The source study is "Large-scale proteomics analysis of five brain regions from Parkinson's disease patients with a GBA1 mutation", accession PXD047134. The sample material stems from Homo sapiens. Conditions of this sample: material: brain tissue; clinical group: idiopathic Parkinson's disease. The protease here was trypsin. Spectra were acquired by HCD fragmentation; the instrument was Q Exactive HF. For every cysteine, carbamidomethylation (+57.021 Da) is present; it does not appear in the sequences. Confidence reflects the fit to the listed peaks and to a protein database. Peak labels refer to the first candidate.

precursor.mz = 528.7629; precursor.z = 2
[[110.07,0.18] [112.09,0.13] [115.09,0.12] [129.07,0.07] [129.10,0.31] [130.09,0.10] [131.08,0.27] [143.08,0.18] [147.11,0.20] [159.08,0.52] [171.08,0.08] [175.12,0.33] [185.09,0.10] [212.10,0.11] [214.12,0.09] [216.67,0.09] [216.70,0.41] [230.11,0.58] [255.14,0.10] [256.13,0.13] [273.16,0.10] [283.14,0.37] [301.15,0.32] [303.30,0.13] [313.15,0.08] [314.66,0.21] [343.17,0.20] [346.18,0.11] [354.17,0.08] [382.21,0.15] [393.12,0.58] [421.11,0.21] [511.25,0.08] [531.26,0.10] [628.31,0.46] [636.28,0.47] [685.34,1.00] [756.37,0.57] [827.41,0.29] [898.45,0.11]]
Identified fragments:
112.09,immonium R-NH3
115.09,internal-AA-CO
129.07,internal-AG
131.08,a2
143.08,internal-AA
159.08,b2
175.12,y1
212.10,b3-H2O
214.12,internal-AAA
230.11,b3
273.16,a4
283.14,b4-H2O
301.15,b4
314.66,y7++
343.17,y8++
346.18,y4
354.17,b5-H2O
531.26,y6
628.31,y7
685.34,y8
756.37,y9
827.41,y10
898.45,y11
ID: SAAAAGPGQGGGR 0.99
PTMs: none | Calculated monoisotopic mass: 1055.5108 Da | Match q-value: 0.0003